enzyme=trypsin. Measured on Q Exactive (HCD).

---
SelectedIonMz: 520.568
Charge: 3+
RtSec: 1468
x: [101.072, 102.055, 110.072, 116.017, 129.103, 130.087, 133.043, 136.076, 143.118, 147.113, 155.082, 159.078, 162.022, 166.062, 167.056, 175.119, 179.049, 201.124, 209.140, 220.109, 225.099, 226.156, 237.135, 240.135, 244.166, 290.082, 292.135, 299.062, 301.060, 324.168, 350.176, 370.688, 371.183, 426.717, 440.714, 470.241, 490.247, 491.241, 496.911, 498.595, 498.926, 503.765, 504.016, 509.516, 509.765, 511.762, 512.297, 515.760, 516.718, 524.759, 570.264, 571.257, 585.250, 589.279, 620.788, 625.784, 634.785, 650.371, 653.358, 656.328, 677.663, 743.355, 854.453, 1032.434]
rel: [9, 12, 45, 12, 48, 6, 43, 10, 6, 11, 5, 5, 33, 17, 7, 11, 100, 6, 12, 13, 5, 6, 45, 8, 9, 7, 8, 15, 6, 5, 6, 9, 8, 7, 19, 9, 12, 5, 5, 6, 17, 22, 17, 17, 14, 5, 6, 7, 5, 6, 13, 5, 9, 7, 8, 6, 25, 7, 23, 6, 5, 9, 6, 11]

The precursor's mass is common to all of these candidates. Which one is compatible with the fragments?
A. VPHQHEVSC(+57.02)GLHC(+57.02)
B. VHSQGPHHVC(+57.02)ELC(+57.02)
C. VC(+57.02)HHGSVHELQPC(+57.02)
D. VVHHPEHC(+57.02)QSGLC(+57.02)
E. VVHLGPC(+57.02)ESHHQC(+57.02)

Selected: B, VHSQGPHHVC(+57.02)ELC(+57.02). Tally of matched b and y ions: 1 for A, 9 for B, 1 for C, 5 for D and 1 for E.

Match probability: 0.99
Assigned peaks:
101.072 → imm. Q
102.055 → imm. E
110.072 → imm. H
133.043 → imm. C(cam)
179.049 → y1
209.140 → a2
237.135 → b2
292.135 → y2
324.168 → b3
440.714 → b8 2+
490.247 → b9 2+
491.241 → b5-H2O
570.264 → b10 2+
589.279 → b6-NH3
625.784 → b11-H2O 2+
634.785 → b11 2+
743.355 → b7